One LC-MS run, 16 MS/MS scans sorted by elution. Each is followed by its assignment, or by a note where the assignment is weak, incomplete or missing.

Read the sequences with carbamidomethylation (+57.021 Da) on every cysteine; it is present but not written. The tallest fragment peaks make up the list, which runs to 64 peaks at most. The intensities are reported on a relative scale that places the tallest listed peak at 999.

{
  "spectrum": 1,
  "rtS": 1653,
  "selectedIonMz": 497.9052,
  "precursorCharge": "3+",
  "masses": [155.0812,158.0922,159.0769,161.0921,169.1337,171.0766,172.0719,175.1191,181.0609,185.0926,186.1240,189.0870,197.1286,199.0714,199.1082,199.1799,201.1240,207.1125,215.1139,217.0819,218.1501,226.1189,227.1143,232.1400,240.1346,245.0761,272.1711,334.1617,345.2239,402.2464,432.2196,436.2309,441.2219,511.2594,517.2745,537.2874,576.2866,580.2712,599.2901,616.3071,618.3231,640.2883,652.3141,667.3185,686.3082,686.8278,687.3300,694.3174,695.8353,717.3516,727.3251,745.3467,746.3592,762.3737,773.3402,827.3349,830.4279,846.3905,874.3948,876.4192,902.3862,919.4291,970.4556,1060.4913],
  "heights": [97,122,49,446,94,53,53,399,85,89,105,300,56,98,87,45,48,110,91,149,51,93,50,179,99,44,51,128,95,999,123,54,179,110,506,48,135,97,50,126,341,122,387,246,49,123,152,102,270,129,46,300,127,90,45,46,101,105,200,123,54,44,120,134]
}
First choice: no reliable match

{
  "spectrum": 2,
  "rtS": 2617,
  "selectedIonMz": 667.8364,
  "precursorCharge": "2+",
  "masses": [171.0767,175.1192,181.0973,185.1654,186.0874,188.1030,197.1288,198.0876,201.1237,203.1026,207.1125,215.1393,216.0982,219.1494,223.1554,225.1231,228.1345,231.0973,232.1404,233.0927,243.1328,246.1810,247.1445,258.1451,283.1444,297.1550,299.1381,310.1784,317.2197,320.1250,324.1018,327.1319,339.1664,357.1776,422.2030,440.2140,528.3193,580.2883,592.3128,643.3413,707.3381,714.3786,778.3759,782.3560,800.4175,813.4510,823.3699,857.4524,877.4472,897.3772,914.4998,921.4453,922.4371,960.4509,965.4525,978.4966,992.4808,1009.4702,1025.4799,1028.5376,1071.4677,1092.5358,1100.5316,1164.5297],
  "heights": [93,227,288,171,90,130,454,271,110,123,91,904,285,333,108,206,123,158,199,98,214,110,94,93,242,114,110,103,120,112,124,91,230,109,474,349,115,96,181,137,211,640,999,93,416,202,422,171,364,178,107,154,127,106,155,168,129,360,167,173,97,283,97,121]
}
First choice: EINTVADM(ox)QGLK (confidence 0.98)
Chemical formula: C55H95N15O21S | Order taken from the database: E1-I2, M8-Q9, G10-K12
Peak labels:
m/z 215.1393: a2+
m/z 225.1231: b2-H2O+
m/z 243.1328: b2+
m/z 317.2197: y3+
m/z 339.1664: b3-H2O+
m/z 357.1776: b3+
m/z 440.2140: b4-H2O+
m/z 592.3128: y5+
m/z 643.3413: y6-CH4SO+
m/z 707.3381: y6+
m/z 714.3786: y7-CH4SO+
m/z 778.3759: y7+
m/z 813.4510: y8-CH4SO+
m/z 877.4472: y8+
m/z 914.4998: y9-CH4SO+
m/z 978.4966: y9+
m/z 1028.5376: y10-CH4SO+
m/z 1092.5358: y10+

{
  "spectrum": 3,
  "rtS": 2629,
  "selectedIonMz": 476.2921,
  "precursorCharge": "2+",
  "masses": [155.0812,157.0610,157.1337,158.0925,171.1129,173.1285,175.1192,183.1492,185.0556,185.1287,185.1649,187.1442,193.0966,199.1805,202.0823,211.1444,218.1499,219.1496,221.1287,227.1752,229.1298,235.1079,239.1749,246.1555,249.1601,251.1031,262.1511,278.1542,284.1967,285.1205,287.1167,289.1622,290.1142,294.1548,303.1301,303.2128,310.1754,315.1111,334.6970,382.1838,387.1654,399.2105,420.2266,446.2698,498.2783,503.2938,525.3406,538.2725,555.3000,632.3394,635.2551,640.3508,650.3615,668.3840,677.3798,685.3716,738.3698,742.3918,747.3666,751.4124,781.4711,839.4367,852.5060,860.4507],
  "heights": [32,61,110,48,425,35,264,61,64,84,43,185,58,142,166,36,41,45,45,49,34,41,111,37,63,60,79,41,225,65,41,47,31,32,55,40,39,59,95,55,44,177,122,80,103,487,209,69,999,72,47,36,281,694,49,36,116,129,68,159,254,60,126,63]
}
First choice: VAILGVHSR (confidence 0.99)
Chemical formula: C42H74N14O11 | Order taken from the database: none
Peak labels:
m/z 157.1337: internal AI-CO
m/z 158.0925: y1-NH3+
m/z 171.1129: b2+
m/z 175.1192: y1+
m/z 185.1287: internal AI
m/z 199.1805: internal IL-CO
m/z 227.1752: internal IL
m/z 262.1511: y2+
m/z 278.1542: y5++
m/z 284.1967: b3+
m/z 294.1548: internal GVH
m/z 334.6970: y6++
m/z 382.1838: y3-NH3+
m/z 399.2105: y3+
m/z 498.2783: y4+
m/z 538.2725: y5-NH3+
m/z 555.3000: y5+
m/z 668.3840: y6+
m/z 781.4711: y7+
m/z 852.5060: y8+

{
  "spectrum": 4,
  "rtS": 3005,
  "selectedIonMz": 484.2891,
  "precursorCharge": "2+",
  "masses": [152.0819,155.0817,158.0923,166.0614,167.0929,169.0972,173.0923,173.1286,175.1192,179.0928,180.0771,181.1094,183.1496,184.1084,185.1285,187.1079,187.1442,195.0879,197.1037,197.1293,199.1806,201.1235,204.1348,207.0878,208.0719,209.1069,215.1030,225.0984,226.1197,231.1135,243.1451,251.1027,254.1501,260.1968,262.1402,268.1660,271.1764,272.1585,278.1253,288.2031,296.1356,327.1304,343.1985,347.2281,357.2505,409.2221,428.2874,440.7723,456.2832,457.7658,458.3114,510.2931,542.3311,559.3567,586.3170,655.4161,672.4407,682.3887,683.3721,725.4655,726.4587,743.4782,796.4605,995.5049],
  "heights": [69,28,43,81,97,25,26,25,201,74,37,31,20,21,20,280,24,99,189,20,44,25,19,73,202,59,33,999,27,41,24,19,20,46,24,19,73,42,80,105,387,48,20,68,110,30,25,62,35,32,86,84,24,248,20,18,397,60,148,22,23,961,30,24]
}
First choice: SHAASLLLR (confidence 0.85)
Chemical formula: C42H74N14O12 | Order taken from the database: A4-L7
Peak labels:
m/z 158.0923: y1-NH3+
m/z 173.1286: internal SL-CO
m/z 175.1192: y1+
m/z 197.1037: a2+
m/z 201.1235: internal SL
m/z 207.0878: b2-H2O+
m/z 225.0984: b2+
m/z 254.1501: internal ASL-H2O
m/z 271.1764: y2-NH3+
m/z 272.1585: internal ASL
m/z 278.1253: b3-H2O+
m/z 288.2031: y2+
m/z 296.1356: b3+
m/z 343.1985: internal AASL
m/z 440.7723: y8++
m/z 655.4161: y6-NH3+
m/z 672.4407: y6+
m/z 725.4655: y7-H2O+
m/z 726.4587: y7-NH3+
m/z 743.4782: y7+

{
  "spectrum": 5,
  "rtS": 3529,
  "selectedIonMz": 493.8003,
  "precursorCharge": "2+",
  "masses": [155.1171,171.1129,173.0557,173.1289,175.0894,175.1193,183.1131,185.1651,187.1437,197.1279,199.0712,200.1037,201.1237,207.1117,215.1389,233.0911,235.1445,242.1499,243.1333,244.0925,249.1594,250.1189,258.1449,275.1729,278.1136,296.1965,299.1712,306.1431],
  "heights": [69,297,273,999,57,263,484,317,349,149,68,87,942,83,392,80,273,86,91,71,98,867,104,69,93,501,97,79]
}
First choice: unknown

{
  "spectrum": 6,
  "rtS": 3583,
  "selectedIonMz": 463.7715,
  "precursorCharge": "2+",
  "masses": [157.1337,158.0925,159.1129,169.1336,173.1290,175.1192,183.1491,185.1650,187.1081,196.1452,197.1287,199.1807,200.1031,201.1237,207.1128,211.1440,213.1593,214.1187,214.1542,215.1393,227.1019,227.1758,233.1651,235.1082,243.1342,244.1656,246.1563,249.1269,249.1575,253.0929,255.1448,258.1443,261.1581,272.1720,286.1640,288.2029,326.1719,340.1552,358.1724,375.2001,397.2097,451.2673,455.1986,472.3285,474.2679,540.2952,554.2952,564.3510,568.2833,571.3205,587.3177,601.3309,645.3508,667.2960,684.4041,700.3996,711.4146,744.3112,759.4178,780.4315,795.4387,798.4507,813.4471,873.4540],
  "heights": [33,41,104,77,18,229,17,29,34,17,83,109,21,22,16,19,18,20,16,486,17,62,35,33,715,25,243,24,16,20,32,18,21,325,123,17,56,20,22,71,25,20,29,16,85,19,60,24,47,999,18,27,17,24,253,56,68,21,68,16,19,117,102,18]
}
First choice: none found

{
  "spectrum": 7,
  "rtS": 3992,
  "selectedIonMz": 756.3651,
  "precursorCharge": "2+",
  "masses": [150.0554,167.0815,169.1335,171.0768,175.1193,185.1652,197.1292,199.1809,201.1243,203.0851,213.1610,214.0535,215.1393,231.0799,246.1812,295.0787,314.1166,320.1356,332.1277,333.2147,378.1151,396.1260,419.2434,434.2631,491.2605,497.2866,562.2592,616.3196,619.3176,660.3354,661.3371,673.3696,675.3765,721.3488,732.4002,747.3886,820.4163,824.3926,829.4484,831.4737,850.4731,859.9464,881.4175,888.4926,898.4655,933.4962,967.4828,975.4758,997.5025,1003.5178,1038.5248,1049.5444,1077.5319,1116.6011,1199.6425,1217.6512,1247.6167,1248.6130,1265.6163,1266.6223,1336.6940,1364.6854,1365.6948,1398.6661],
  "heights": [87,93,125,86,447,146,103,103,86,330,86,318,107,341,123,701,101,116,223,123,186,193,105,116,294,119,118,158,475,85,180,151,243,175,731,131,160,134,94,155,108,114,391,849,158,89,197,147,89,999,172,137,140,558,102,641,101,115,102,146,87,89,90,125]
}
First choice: M(ox)M(ox)TLDGVIQSTQR (confidence 0.99)
Chemical formula: C60H106N18O23S2 | Order taken from the database: S10-Q12
Peak labels:
m/z 175.1193: y1+
m/z 185.1652: internal VI-CO
m/z 197.1292: internal TL-H2O
m/z 213.1610: internal VI
m/z 215.1393: internal TL
m/z 231.0799: b2-CH4SO+
m/z 295.0787: b2+
m/z 332.1277: b3-CH4SO+
m/z 378.1151: b3-H2O+
m/z 396.1260: b3+
m/z 491.2605: y4+
m/z 619.3176: y5+
m/z 732.4002: y6+
m/z 831.4737: y7+
m/z 888.4926: y8+
m/z 1003.5178: y9+
m/z 1116.6011: y10+
m/z 1199.6425: y11-H2O+
m/z 1217.6512: y11+
m/z 1364.6854: y12+
m/z 1365.6948: y12+ isotope

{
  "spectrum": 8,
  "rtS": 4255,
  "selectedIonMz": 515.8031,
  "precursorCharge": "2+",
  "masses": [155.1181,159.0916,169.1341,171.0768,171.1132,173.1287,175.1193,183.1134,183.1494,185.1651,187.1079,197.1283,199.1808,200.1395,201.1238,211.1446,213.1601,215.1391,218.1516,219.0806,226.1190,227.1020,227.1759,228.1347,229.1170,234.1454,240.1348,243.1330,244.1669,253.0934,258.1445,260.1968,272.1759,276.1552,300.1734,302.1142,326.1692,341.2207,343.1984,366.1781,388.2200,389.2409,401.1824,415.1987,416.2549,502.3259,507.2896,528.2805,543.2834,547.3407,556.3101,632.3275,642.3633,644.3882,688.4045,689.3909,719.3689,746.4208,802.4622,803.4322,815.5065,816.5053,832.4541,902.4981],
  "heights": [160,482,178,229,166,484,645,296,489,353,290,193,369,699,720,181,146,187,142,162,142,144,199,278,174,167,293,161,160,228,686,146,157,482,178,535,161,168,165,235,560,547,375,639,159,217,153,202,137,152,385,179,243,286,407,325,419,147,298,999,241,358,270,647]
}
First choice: KVDWLLEK (confidence 0.99)
Chemical formula: C49H79N11O13 | Order taken from the database: E7-K8
Peak labels:
m/z 159.0916: Imm-W
m/z 211.1446: b2-NH3+
m/z 258.1445: y2-H2O+
m/z 276.1552: y2+
m/z 326.1692: b3-NH3+
m/z 343.1984: b3+
m/z 389.2409: y3+
m/z 401.1824: internal VDW
m/z 415.1987: internal DWL
m/z 502.3259: y4+
m/z 507.2896: p-NH3++
m/z 528.2805: internal DWLL
m/z 642.3633: b5+
m/z 688.4045: y5+
m/z 803.4322: y6+
m/z 902.4981: y7+

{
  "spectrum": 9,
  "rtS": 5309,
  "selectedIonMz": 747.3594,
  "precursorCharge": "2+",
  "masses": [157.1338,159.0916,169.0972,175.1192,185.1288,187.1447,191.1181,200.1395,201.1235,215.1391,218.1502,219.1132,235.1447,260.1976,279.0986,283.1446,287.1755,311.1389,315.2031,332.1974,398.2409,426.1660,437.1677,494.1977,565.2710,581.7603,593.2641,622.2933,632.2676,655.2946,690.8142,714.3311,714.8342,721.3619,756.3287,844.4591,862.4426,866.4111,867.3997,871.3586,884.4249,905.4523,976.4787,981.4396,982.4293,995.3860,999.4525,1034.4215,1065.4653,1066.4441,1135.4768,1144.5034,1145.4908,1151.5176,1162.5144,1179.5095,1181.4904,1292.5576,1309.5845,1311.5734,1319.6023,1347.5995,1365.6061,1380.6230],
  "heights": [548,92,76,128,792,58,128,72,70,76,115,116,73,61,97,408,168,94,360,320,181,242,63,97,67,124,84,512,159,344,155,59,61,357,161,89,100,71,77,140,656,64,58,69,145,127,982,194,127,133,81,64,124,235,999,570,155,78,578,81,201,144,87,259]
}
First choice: unassigned

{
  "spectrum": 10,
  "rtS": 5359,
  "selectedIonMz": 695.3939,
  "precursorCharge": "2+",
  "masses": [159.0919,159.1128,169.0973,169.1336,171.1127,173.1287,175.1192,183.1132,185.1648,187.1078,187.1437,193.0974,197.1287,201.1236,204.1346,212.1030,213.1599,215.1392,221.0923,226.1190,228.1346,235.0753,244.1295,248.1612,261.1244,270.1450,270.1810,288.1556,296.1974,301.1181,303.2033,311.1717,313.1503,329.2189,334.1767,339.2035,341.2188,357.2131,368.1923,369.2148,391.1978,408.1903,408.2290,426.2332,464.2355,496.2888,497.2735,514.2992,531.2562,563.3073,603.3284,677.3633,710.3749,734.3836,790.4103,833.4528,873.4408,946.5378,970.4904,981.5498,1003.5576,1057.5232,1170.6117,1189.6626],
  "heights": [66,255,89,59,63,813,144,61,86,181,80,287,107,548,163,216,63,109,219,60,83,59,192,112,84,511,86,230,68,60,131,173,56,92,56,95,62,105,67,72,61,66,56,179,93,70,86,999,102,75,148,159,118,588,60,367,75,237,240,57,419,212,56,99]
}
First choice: SISVGIVGYPNVGK (confidence 0.99)
Chemical formula: C63H104N16O19 | Order taken from the database: S1-I2, P10-N11, G13-K14
Peak labels:
m/z 171.1127: internal GI
m/z 173.1287: a2+
m/z 183.1132: b2-H2O+
m/z 185.1648: internal IV-CO
m/z 187.1078: y2-NH3+
m/z 193.0974: internal GY-CO
m/z 201.1236: b2+
m/z 204.1346: y2+
m/z 212.1030: internal PN
m/z 213.1599: internal IV
m/z 221.0923: internal GY
m/z 226.1190: internal SVG-H2O
m/z 244.1295: internal SVG
m/z 261.1244: internal YP
m/z 270.1450: b3-H2O+
m/z 270.1810: internal VGI
m/z 288.1556: b3+
m/z 303.2033: y3+
m/z 311.1717: internal PNV
m/z 357.2131: internal ISVG
m/z 368.1923: internal PNVG
m/z 369.2148: b4-H2O+
m/z 426.2332: b5-H2O+
m/z 497.2735: y5-NH3+
m/z 514.2992: y5+
m/z 677.3633: y6+
m/z 734.3836: y7+
m/z 833.4528: y8+
m/z 946.5378: y9+
m/z 1003.5576: y10+
m/z 1189.6626: y12+

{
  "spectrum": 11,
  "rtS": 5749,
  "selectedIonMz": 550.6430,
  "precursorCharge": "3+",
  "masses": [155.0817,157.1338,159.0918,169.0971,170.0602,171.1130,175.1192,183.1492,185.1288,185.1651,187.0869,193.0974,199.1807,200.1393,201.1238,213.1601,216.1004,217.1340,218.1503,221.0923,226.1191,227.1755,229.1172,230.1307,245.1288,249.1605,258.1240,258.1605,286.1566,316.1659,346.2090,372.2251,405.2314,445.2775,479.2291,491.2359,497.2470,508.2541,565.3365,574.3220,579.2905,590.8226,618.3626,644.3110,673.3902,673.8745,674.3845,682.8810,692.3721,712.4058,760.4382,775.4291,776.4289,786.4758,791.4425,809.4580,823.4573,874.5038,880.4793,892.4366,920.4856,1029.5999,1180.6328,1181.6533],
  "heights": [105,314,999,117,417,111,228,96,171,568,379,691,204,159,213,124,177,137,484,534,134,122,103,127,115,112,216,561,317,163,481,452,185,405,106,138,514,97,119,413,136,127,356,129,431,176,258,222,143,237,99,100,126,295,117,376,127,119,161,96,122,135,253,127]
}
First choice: no peptide assigned

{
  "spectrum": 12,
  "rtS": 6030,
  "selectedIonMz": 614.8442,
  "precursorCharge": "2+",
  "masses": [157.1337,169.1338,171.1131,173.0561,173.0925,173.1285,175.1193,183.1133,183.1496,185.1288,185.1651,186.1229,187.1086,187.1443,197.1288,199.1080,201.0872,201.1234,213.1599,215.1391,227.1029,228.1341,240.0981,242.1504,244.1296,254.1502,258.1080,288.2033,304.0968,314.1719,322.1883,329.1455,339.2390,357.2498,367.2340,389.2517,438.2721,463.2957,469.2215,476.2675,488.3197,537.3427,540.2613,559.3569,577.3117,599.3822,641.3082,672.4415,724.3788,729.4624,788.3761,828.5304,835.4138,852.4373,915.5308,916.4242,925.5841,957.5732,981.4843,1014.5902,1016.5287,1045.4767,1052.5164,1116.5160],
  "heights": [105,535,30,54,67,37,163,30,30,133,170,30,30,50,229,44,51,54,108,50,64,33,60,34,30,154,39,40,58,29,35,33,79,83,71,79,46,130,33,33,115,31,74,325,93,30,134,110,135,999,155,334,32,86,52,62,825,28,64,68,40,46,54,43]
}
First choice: DGMPVGLAVTLR (confidence 0.98)
Chemical formula: C53H93N15O16S | Order taken from the database: D1-G2
Peak labels:
m/z 157.1337: internal LA-CO
m/z 169.1338: internal PV-CO
m/z 171.1131: internal GL
m/z 173.0561: b2+
m/z 173.1285: internal VT-CO
m/z 175.1193: y1+
m/z 183.1133: internal VT-H2O
m/z 185.1288: internal LA
m/z 187.1443: internal TL-CO
m/z 197.1288: internal PV
m/z 201.1234: internal VT
m/z 215.1391: internal TL
m/z 242.1504: internal GLA
m/z 254.1502: internal PVG
m/z 288.2033: y2+
m/z 304.0968: b3+
m/z 367.2340: internal PVGL
m/z 389.2517: y3+
m/z 438.2721: internal PVGLA
m/z 463.2957: y9++
m/z 488.3197: y4+
m/z 537.3427: internal PVGLAV
m/z 559.3569: y5+
m/z 672.4415: y6+
m/z 729.4624: y7+
m/z 828.5304: y8+
m/z 925.5841: y9+

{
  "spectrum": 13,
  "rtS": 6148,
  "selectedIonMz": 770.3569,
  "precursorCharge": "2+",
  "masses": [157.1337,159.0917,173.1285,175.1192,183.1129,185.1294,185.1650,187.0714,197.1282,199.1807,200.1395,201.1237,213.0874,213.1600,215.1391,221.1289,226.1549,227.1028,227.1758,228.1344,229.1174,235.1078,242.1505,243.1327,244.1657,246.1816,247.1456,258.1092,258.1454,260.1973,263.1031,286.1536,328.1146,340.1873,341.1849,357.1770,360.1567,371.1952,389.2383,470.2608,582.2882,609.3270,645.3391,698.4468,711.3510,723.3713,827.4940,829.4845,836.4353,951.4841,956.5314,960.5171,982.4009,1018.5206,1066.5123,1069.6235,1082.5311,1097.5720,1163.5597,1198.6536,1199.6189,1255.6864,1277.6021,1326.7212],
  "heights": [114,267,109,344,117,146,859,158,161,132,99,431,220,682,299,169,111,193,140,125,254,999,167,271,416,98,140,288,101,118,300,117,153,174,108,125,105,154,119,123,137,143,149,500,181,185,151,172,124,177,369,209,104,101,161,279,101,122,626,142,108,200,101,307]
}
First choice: no peptide assigned

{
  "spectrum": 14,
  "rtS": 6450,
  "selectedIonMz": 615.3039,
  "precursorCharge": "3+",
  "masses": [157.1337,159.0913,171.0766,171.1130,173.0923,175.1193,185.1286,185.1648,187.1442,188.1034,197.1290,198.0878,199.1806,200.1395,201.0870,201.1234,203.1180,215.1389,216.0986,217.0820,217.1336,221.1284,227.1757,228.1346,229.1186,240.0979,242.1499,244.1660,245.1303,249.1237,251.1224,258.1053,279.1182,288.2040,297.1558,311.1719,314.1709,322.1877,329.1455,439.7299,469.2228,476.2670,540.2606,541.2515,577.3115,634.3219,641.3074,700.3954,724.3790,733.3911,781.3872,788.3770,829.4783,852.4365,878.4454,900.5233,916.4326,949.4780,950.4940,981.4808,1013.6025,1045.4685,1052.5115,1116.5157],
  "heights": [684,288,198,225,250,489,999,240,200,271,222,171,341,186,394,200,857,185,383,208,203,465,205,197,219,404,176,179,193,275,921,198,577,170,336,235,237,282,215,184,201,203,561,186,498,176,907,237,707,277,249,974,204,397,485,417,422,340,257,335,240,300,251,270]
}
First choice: not identified

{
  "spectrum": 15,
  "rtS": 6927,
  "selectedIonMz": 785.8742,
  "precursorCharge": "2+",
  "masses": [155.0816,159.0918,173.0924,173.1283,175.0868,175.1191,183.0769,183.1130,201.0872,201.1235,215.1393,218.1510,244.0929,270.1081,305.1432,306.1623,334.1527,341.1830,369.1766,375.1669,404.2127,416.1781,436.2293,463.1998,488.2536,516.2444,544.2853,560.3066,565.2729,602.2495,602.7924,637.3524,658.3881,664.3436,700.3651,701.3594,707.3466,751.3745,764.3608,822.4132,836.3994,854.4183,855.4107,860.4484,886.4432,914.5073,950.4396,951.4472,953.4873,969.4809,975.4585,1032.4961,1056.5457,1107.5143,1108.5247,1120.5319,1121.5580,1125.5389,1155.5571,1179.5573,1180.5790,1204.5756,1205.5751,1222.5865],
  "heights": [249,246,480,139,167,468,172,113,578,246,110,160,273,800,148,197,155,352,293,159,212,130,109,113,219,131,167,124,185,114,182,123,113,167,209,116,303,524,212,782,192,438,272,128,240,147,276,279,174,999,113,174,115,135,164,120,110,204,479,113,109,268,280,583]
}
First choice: ATDQWFASVENFR (confidence 0.99)
Chemical formula: C71H99N19O22 | Order taken from the database: A1-T2, D3-Q4, N11-F12
Peak labels:
m/z 155.0816: b2-H2O+
m/z 159.0918: Imm-W
m/z 173.0924: b2+
m/z 175.1191: y1+
m/z 270.1081: b3-H2O+
m/z 416.1781: b4+
m/z 436.2293: y3+
m/z 565.2729: y4+
m/z 664.3436: y5+
m/z 751.3745: y6+
m/z 822.4132: y7+
m/z 969.4809: y8+
m/z 1155.5571: y9+

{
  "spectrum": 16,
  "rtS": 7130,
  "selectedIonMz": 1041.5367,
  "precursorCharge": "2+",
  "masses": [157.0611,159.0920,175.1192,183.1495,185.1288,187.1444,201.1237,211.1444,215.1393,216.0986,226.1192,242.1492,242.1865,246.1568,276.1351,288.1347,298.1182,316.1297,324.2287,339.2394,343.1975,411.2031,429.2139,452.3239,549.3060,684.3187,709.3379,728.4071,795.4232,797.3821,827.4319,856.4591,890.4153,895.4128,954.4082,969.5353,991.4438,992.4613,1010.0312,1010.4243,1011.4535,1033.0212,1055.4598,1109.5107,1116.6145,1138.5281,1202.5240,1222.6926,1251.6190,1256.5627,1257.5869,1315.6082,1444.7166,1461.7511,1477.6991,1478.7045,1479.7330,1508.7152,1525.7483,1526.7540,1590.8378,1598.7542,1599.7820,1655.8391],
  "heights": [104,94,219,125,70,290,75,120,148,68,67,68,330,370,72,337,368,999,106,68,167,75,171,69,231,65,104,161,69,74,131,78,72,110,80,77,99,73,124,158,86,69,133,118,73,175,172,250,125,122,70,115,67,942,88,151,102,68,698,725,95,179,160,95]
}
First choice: EWIKPILFTGGFGQM(ox)DAR (confidence 0.99)
Chemical formula: C96H144N24O26S | Order taken from the database: E1-W2, P5-I6, G10-D16
Peak labels:
m/z 159.0920: Imm-W
m/z 175.1192: y1+
m/z 216.0986: internal TGG
m/z 246.1568: y2+
m/z 288.1347: a2+
m/z 298.1182: b2-H2O+
m/z 316.1297: b2+
m/z 324.2287: internal PIL
m/z 339.2394: internal IKP
m/z 411.2031: b3-H2O+
m/z 429.2139: b3+
m/z 452.3239: internal IKPI
m/z 795.4232: y15-CH4SO++
m/z 827.4319: y15++
m/z 890.4153: y9-CH4SO+
m/z 954.4082: y9+
m/z 1033.0212: p-NH3++
m/z 1055.4598: y10+
m/z 1138.5281: y11-CH4SO+
m/z 1202.5240: y11+
m/z 1251.6190: y12-CH4SO+
m/z 1315.6082: y12+
m/z 1461.7511: y14-CH4SO+
m/z 1508.7152: y14-NH3+
m/z 1525.7483: y14+
m/z 1526.7540: y14+ isotope

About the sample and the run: The proteins underwent trypsin digestion. The mass spectrometer was Q Exactive.